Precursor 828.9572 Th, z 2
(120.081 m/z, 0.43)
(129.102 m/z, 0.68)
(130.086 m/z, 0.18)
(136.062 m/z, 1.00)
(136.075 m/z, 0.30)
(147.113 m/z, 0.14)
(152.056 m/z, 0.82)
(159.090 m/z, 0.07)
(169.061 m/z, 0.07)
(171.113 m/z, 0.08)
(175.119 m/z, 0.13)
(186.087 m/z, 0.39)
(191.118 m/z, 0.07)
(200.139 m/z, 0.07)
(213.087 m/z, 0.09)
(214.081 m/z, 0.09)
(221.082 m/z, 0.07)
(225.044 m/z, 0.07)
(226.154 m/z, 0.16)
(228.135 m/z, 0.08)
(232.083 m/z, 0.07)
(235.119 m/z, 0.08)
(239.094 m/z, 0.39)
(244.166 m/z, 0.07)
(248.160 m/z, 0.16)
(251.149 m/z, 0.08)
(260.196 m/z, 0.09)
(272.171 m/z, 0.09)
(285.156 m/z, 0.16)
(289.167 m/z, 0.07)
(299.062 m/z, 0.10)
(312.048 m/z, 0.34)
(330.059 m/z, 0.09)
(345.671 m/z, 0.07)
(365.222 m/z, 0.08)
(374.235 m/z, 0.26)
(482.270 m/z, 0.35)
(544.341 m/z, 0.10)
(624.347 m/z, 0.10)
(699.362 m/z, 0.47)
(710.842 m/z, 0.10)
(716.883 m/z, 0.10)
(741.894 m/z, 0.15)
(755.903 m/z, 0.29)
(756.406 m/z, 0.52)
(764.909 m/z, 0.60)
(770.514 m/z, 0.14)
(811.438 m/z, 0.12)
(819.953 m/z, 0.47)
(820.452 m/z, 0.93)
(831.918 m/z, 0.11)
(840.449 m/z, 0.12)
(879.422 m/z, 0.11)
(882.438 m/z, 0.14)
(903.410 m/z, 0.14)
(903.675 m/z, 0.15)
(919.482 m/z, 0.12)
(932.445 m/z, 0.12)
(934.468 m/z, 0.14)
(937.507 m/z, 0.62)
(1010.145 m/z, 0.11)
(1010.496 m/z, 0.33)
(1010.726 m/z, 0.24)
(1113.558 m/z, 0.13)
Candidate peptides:
  KPGMSRDDLLGINLK (confidence 0.99)
Modified residues: none | Elemental formula: C71H125N21O22S | Calculated mass: 1655.9029 Da | Mass error: -1.8 ppm | Explained intensity: 38% | Protein match: Malate dehydrogenase (mdh, B8GVT2) | Residues: 84-98 | Species: Caulobacter vibrioides | Precursor neutral mass: 1655.900 Da | Residues whose order the peaks leave open: G3-D8, G11-I12
Assigned peaks: 147.113 is y1, 260.196 is y2, 374.235 is y3, 544.341 is y5, 770.514 is y7, 764.909 is y14(2+), 226.154 is b2, 1113.558 is b10, 699.362 is b13(2+), 755.903 is b14(2+), 129.102 is y1-H2O, 130.086 is y1-NH3, 819.953 is p-H2O(2+), 285.156 is int(GIN), 756.406 is b14(2+) isotope, 820.452 is p-H2O(2+) isotope

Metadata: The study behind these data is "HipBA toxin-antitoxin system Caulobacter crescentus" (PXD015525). Species: Caulobacter vibrioides NA1000. The sample: strain: NA1000; material: cells; genotype: wild type; time: exponential phase; medium: PYE; extract: SCX fraction, IMAC phosphopeptide enrichment. The protease used was trypsin. Instrument = Q Exactive; fragmentation = HCD.